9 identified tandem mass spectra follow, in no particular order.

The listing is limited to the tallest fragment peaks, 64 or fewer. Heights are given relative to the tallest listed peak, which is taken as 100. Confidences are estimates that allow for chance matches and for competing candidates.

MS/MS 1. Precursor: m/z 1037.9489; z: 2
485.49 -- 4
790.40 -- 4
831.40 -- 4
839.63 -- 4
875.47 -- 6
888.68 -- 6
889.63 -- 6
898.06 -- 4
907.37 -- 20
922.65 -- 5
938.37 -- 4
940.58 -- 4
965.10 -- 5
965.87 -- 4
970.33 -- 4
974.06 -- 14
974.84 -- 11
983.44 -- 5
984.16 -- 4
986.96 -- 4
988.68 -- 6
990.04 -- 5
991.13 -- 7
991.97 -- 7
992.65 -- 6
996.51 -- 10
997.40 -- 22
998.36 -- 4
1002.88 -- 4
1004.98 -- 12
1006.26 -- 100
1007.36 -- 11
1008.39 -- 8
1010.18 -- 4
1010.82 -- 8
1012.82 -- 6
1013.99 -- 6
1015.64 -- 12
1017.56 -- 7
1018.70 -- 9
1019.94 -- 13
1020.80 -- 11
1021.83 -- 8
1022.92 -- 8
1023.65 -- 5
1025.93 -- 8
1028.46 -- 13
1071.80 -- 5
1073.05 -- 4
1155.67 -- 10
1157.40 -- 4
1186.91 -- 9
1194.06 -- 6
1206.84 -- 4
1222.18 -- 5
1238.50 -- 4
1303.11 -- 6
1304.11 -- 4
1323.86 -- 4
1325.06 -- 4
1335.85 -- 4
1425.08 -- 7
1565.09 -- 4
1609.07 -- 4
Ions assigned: y15^2+ 907.37
Best match: M(+15.99)DGLM(+15.99)ATHDQETLDYFR (good, 90%)
Precursor mass error: +2.9 ppm

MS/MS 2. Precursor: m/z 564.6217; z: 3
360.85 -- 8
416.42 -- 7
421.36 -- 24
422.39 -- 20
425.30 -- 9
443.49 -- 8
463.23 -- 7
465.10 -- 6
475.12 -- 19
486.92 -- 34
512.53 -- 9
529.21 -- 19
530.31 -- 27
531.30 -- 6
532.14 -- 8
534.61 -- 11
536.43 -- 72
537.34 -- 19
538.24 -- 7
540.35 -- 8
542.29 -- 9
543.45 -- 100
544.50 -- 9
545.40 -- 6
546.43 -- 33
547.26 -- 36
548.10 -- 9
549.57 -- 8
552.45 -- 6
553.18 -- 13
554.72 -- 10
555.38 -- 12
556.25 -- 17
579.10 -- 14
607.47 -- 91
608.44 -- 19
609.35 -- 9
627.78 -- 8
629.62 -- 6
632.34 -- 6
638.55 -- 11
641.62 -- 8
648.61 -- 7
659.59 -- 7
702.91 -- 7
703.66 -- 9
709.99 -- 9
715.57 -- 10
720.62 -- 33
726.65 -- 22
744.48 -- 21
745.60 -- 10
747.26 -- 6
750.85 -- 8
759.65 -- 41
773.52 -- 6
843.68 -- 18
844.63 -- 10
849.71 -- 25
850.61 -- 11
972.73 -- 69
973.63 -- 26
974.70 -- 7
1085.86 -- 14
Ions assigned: y3 421.36, y4 536.43, y5 607.47, y6 720.62, y6^2+ 360.85, y7 849.71, y7^2+ 425.30, y8^2+ 475.12, y11^2+ 638.55, y12^2+ 702.91, b5 530.31, b7 744.48, b8 843.68, b9 972.73, b9^2+ 486.92, b10 1085.86, b10^2+ 543.45, b11^2+ 579.10, b13^2+ 709.99, b14^2+ 759.65, y7-18^2+ 416.42, y11-18^2+ 629.62, b10-18^2+ 534.61, b5 isotope 531.30, y4 isotope 537.34, y5 isotope 608.44, b7 isotope 745.60, b8 isotope 844.63, y7 isotope 850.61, b9 isotope 973.63
Best match: DGDEITIVELADFVR (firm, 99%)
Precursor mass error: +1.1 ppm

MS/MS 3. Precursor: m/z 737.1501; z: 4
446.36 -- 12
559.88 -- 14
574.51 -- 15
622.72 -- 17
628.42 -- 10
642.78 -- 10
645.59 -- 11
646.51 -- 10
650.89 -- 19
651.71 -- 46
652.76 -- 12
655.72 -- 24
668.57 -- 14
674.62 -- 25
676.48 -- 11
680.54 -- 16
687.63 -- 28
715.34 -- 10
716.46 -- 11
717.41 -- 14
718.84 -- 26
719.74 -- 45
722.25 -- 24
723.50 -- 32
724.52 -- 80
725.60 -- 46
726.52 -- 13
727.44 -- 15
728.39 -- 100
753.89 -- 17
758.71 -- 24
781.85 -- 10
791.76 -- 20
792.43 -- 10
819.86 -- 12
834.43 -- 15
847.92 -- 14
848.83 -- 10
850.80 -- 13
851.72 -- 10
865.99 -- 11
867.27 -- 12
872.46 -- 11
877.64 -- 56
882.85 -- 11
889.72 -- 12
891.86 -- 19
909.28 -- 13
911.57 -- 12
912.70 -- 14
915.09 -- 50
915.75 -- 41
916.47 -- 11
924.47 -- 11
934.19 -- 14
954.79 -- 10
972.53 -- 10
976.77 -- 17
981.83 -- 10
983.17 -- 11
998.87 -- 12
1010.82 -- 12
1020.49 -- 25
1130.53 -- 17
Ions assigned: y4 446.36, y5 574.51, y6 687.63, y7 758.71, y8 889.72, y9 976.77, y20^2+ 998.87, b6 668.57, b16^2+ 819.86, b18^2+ 891.86, b23^2+ 1130.53, b27^3+ 915.09
Best match: RAVELVKPGM(+15.99)IVGLGTGSTSSMAIQELGK (good, 95%)
Precursor mass error: -0.4 ppm

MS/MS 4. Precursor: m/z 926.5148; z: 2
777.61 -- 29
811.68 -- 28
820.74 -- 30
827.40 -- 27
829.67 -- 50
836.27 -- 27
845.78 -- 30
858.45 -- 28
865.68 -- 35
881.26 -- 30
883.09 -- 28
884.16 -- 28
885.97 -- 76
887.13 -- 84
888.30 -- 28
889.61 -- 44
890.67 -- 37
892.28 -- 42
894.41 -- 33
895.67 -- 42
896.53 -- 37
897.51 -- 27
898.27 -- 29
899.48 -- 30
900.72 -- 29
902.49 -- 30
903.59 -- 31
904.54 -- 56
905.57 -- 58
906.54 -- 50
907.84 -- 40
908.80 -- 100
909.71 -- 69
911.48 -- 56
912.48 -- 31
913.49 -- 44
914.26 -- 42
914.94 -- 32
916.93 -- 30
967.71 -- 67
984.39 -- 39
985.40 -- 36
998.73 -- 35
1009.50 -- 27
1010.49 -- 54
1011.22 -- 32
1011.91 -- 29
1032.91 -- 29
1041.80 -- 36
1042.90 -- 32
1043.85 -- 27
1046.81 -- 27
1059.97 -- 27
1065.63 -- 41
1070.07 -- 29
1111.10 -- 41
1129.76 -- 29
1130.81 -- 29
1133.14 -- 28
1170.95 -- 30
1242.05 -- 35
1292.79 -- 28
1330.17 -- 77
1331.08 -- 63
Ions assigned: y7 829.67, y9 1041.80, y16^2+ 898.27
Best match: GPIVDEAELVQALVDKR (good, 90%)
Precursor mass error: +2.6 ppm

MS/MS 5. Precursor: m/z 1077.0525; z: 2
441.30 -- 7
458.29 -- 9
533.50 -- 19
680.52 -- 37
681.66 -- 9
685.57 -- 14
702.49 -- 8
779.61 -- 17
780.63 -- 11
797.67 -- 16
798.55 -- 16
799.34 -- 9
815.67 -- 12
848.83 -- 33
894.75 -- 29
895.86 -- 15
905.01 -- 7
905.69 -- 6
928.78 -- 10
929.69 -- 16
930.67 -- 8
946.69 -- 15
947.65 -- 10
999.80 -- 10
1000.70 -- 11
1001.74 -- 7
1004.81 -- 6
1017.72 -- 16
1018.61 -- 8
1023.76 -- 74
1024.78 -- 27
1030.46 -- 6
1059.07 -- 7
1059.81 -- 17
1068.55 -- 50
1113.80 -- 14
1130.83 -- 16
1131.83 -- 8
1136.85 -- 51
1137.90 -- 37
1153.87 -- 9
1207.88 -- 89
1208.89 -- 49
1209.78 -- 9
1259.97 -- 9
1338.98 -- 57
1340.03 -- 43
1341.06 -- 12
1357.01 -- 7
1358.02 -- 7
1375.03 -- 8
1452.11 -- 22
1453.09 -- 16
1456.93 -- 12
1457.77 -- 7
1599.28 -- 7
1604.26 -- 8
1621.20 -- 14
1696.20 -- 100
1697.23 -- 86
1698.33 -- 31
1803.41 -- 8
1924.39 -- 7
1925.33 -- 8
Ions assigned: y5 533.50, y6 680.52, y7 779.61, y8 894.75, y9 1023.76, y10 1136.85, y11 1207.88, y12 1338.98, y13 1452.11, y15 1696.20, y15^2+ 848.83, y17 1924.39, b6 702.49, b7 815.67, b8 946.69, b9 1017.72, b10 1130.83, b11 1259.97, b12 1375.03, b4-17 441.30, b6-17 685.57, b7-18 797.67, b7-17 798.55, b8-18 928.78, b8-17 929.69, b9-18 999.80, b9-17 1000.70, b10-17 1113.80, b12-18 1357.01, b12-17 1358.02, b13-17 1456.93, y6 isotope 681.66, y7 isotope 780.63, y8 isotope 895.86, b8-17 isotope 930.67, b8 isotope 947.65, b9-17 isotope 1001.74, b9 isotope 1018.61, y9 isotope 1024.78, b10 isotope 1131.83, y10 isotope 1137.90, y11 isotope 1208.89, y12 isotope 1340.03, y13 isotope 1453.09, b13-17 isotope 1457.77, y15 isotope 1697.23, y17 isotope 1925.33
Best match: QTDLPFLMAIEDVFSITGR (firm, 99%)
Precursor mass error: +1.4 ppm

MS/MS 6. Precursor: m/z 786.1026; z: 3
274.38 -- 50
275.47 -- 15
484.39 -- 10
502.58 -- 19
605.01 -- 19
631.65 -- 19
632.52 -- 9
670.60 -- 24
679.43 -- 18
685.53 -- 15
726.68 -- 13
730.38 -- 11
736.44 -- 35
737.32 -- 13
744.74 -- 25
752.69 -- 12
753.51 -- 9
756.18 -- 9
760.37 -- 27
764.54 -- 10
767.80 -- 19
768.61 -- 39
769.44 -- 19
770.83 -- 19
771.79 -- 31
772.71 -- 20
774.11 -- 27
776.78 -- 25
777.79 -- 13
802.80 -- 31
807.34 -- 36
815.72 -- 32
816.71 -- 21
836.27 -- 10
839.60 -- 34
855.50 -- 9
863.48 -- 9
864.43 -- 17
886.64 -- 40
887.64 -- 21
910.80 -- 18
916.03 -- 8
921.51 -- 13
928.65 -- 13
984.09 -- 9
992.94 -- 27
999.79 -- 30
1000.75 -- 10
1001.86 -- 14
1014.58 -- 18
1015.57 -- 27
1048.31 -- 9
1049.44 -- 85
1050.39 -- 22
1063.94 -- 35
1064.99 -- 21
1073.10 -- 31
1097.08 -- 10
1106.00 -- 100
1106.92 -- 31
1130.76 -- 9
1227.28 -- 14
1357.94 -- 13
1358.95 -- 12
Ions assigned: y4 502.58, y5 631.65, y6 744.74, y7 815.72, y8 886.64, y9 999.79, y10 1130.76, b8 839.60, b9 910.80, b14 1357.94, b14^2+ 679.43, b16^2+ 771.79, b17^2+ 807.34, b18^2+ 863.48, b20^2+ 992.94, b21^2+ 1049.44, b22^2+ 1106.00, b13-18^2+ 605.01, b14-18^2+ 670.60, b7 or y6-18 726.68, y5 isotope 632.52, y7 isotope 816.71, y8 isotope 887.64, y9 isotope 1000.75, b14 isotope 1358.95
Best match: VLVADPMLATGGTMIAAIEELIK (good, 90%)
Precursor mass error: +2.8 ppm

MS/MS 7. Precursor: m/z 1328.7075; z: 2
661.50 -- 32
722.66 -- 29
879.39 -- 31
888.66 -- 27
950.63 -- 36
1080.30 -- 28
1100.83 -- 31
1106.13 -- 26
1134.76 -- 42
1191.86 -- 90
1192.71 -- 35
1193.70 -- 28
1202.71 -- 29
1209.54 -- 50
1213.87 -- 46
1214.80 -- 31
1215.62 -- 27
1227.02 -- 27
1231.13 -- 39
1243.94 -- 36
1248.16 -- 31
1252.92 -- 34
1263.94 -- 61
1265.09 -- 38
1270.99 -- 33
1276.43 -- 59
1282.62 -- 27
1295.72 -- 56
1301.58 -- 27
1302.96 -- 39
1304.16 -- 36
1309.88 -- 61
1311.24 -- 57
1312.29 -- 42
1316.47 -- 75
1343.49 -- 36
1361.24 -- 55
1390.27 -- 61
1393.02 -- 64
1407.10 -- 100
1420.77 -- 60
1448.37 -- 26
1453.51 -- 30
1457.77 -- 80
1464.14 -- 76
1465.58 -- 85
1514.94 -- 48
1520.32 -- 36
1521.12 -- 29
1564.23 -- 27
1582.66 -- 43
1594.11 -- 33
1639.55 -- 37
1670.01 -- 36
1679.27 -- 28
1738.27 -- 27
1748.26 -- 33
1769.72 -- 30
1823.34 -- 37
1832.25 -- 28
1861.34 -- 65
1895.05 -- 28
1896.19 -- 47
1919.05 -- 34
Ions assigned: y6 722.66, y8 950.63, y10 1134.76, y11 1191.86, y13 1407.10, y16 1748.26, y17 1861.34, b16 1594.11, y11 isotope 1192.71
Best match: AGLDPQTILEVLSQGAINNPMFSLK (good, 90%)
Precursor mass error: +2.4 ppm; Protein: SHSP domain-containing protein (SELMODRAFT_440437, D8RBR7)

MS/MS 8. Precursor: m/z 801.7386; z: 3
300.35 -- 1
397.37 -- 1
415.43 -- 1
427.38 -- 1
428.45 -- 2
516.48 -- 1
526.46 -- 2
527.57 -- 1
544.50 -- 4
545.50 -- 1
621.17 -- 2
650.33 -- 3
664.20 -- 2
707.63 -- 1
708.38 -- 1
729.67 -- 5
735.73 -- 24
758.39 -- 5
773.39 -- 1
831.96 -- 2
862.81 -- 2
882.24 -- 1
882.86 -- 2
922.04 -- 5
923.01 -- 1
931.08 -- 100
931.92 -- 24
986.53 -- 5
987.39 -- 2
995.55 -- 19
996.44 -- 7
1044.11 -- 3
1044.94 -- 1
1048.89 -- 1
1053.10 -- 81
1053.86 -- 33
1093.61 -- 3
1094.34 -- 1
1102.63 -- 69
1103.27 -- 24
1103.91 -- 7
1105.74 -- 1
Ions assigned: y11^2+ 650.33, y13^2+ 758.39
Best match: SLVDEPTFTDLHWGMFVPAIK (good, 90%)
Precursor mass error: -1.7 ppm

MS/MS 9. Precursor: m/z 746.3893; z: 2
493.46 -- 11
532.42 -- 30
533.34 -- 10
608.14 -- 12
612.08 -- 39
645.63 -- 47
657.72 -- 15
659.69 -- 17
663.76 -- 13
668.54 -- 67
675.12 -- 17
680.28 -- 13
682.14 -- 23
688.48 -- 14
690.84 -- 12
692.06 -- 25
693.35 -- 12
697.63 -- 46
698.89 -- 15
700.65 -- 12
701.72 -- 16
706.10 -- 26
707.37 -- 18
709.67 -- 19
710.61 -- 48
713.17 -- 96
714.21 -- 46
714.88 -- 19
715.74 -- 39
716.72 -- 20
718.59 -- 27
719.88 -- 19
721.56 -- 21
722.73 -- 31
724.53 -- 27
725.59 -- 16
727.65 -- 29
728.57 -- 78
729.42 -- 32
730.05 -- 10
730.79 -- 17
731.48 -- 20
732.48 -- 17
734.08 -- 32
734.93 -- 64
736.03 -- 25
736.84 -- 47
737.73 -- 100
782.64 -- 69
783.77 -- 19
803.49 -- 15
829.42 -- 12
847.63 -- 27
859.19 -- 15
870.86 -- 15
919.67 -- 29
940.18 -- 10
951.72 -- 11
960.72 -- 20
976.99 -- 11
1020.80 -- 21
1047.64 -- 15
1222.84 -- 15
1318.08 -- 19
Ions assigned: y6 532.42, y7 645.63, y8 782.64, y9 919.67, y10 1020.80, y12 1222.84, y12^2+ 612.08, y13^2+ 668.54, b7 710.61, b8 847.63, b9 960.72, b10 1047.64, b14^2+ or y13-18^2+ 659.69, precursor-18^2+ 737.73, y6 isotope 533.34, y8 isotope 783.77
Best match: GVISDTHHLSAGAAR (firm, 99%)
Precursor mass error: +3.4 ppm

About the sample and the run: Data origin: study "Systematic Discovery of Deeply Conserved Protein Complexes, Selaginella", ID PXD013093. The sample analysed here came from Selaginella moellendorffii. Protease: trypsin. Instrument used: Orbitrap Fusion Lumos. Low-resolution MS/MS; allow 0.5 m/z on fragment masses.